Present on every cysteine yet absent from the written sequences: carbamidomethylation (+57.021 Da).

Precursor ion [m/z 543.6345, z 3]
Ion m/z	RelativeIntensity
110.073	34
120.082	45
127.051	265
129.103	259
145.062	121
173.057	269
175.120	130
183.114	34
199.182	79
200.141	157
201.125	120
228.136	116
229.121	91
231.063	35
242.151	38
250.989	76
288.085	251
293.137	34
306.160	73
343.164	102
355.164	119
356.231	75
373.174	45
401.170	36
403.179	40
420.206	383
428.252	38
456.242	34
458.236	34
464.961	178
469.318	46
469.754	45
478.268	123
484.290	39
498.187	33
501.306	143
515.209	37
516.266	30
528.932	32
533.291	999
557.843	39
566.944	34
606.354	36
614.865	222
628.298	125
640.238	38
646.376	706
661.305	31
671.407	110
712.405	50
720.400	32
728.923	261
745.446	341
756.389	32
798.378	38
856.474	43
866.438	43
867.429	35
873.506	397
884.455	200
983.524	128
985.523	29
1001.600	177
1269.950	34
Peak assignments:
ion	m/z
y1	175.120
y2	306.160
y3	420.206
y4	533.291
y5	646.376
y6	745.446
y7	873.506
y8	1001.600
y8 2+	501.306
y9 2+	557.843
y10 2+	614.865
y11 2+	671.407
y12 2+	728.923
b2	173.057
b3	288.085
b4	401.170
b5	515.209
b6	628.298
b7	756.389
b8	884.455
b9	983.524
y3-NH3	403.179
y4-NH3	516.266
y7-NH3	856.474
y10-NH3 2+	606.354
b5-NH3	498.187
b8-H2O	866.438
b8-NH3	867.429
a2	145.062
a4	373.174
int. IN-CO	200.141
int. DI-CO	201.125
int. IN	228.136
int. DI	229.121
int. DD	231.063
int. DIN	343.164
int. NIK	356.231
int. INIK	469.318
int. NIKQ	484.290
Proposed peptides:
* GDDINIKQVLLNMR (99%)
Mods: none | Formula: C69H121N21O22S | Calculated monoisotopic mass: 1627.8716 Da | Intensity explained: 78% | Cleavages seen: 12 of 13 | Protein's organism: Homo sapiens

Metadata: Species sampled: Homo sapiens. The proteins were cleaved with trypsin. Ion dissociation was performed by HCD.